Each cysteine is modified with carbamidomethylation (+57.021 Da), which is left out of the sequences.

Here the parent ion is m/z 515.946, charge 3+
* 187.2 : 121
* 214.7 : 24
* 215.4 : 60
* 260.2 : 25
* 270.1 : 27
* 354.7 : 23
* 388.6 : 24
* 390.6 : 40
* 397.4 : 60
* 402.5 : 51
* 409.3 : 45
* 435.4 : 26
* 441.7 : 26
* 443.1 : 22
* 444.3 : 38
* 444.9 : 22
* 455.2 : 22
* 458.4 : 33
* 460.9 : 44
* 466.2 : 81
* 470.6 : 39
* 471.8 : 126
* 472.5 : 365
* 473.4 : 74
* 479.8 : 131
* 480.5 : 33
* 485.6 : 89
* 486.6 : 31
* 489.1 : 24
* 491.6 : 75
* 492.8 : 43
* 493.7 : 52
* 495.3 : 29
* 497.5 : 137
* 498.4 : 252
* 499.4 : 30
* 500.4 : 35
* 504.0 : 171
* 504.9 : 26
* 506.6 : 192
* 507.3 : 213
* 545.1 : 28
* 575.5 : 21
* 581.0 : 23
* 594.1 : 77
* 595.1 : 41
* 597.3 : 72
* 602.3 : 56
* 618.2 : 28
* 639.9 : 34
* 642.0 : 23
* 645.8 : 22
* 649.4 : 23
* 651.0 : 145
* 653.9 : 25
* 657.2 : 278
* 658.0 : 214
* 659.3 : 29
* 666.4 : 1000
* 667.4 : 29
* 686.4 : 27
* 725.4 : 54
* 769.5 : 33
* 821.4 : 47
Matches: {"TIQDHLLQVEESK(+6.02)": "99%"}
Mods: a heavy SILAC label on K13; Chemical formula: C60[13C]6H110N18O24; Calculated monoisotopic mass: 1544.8142 Da; Backbone bonds with an ion: 5 of 12; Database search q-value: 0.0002; Protein's organism: Mus musculus; Observed mass: 1544.816 Da; Order taken from the database: T1-I2, Q3-D4, H5-L7, E10-K13
Peaks accounted for:
* 187.2 : 121 a2
* 214.7 : 24 ?
* 215.4 : 60 ?
* 260.2 : 25 ?
* 270.1 : 27 ?
* 354.7 : 23 ?
* 388.6 : 24 ?
* 390.6 : 40 ?
* 397.4 : 60 ?
* 402.5 : 51 ?
* 409.3 : 45 ?
* 435.4 : 26 ?
* 441.7 : 26 ?
* 443.1 : 22 ?
* 444.3 : 38 ?
* 444.9 : 22 ?
* 455.2 : 22 ?
* 458.4 : 33 b4
* 460.9 : 44 ?
* 466.2 : 81 ?
* 470.6 : 39 ?
* 471.8 : 126 ?
* 472.5 : 365 ?
* 473.4 : 74 ?
* 479.8 : 131 ?
* 480.5 : 33 ?
* 485.6 : 89 ?
* 486.6 : 31 ?
* 489.1 : 24 ?
* 491.6 : 75 ?
* 492.8 : 43 ?
* 493.7 : 52 ?
* 495.3 : 29 ?
* 497.5 : 137 ?
* 498.4 : 252 y4
* 499.4 : 30 y4+i
* 500.4 : 35 ?
* 504.0 : 171 ?
* 504.9 : 26 ?
* 506.6 : 192 ?
* 507.3 : 213 ?
* 545.1 : 28 ?
* 575.5 : 21 ?
* 581.0 : 23 ?
* 594.1 : 77 ?
* 595.1 : 41 ?
* 597.3 : 72 y5
* 602.3 : 56 ?
* 618.2 : 28 ?
* 639.9 : 34 ?
* 642.0 : 23 ?
* 645.8 : 22 ?
* 649.4 : 23 ?
* 651.0 : 145 ?
* 653.9 : 25 ?
* 657.2 : 278 ?
* 658.0 : 214 ?
* 659.3 : 29 ?
* 666.4 : 1000 y11^2
* 667.4 : 29 ?
* 686.4 : 27 ?
* 725.4 : 54 y6
* 769.5 : 33 ?
* 821.4 : 47 ?

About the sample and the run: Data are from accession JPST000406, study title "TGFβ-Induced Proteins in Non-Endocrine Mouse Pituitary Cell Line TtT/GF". Organism: Mus musculus. Sample details: strain: TtT/GF; material: cultured cells; silac mix: vehicle (light) and TGFβ (heavy); fraction: fraction 5. The proteins were cleaved with trypsin. MS used: LTQ Orbitrap. Low-resolution MS/MS; allow 0.5 m/z on fragment masses.